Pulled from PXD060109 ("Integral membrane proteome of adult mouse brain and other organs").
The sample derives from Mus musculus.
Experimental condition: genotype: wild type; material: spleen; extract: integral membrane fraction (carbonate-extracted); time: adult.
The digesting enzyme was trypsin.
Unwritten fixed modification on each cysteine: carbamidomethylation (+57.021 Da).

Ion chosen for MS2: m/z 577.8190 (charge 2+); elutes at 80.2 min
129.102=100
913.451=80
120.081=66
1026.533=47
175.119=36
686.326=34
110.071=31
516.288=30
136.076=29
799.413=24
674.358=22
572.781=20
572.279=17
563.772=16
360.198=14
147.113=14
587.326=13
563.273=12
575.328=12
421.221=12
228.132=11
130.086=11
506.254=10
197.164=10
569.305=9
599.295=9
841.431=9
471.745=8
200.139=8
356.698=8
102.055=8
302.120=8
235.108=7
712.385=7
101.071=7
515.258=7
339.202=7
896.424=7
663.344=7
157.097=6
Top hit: KLNLSFNYR, probability 99%
Mods: none
Formula: C53H83N15O14
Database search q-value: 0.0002
Protein: Toll-like receptor 9 (Tlr9, Q9EQU3)
Position in protein: 338-346
Taxon: Mus musculus
Measured neutral mass: 1153.623 Da
Order taken from the database: F6-Y8
Fragment matches: y1 175.119 | y4 599.295 | y5 686.326 | y6 799.413 | y7 913.451 | y8 1026.533 | y7-NH3 896.424 | b3-NH3 339.202 | precursor-NH3(2+) 569.305 | int(LN-CO) 200.139 | int(LN) 228.132 | int(SF) 235.108 | immonium F 120.081 | immonium Y 136.076